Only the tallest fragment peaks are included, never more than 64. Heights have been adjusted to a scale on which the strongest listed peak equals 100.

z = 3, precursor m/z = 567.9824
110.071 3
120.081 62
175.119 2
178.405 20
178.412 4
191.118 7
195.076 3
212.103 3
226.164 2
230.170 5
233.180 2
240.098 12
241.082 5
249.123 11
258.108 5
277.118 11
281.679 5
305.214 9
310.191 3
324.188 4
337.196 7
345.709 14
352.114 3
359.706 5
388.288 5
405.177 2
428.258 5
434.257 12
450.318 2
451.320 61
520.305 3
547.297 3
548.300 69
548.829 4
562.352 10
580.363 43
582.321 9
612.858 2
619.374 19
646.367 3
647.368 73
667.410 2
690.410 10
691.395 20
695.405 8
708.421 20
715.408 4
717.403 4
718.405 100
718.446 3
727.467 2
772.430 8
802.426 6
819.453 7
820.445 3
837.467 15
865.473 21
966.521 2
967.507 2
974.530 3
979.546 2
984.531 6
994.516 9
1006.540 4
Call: [+304.2071]-ENVAFEQEK[+304.2071] [0.99]
Molecular formula: C63[13C]14H122N14[15N]4O24; Calculated mass: 1700.9230 Da; Mass error: +1.4 ppm; Bonds covered: 8 of 8; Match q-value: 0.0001; Stretches of unproven order: none
Annotation:
718.405  b4
647.368  b3
548.300  b2
120.081  Imm-F
451.320  y1
580.363  y2
865.473  b5
708.421  y3
691.395  y3-NH3
619.374  a3
837.467  y4
345.709  y3-H2O++
240.098  internal-EQ-H2O
434.257  b1
277.118  internal-FE
249.123  internal-FE-CO
690.410  y3-H2O
562.352  y2-H2O
994.516  b6
305.214  cleaved tag
819.453  y4-H2O
984.531  y5
281.679  y2-H2O++
258.108  internal-EQ
820.445  y4-NH3
520.305  a2
967.507  y5-NH3
405.177  internal-FEQ
966.521  y5-H2O
226.164  y1++

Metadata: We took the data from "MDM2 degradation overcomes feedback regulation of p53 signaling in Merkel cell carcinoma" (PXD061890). The sample originates from Homo sapiens. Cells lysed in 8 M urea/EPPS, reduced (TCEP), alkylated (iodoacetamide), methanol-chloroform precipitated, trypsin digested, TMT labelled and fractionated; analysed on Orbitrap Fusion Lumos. Digest: trypsin. Instrument used: Orbitrap Fusion Lumos. Fragmentation used: HCD.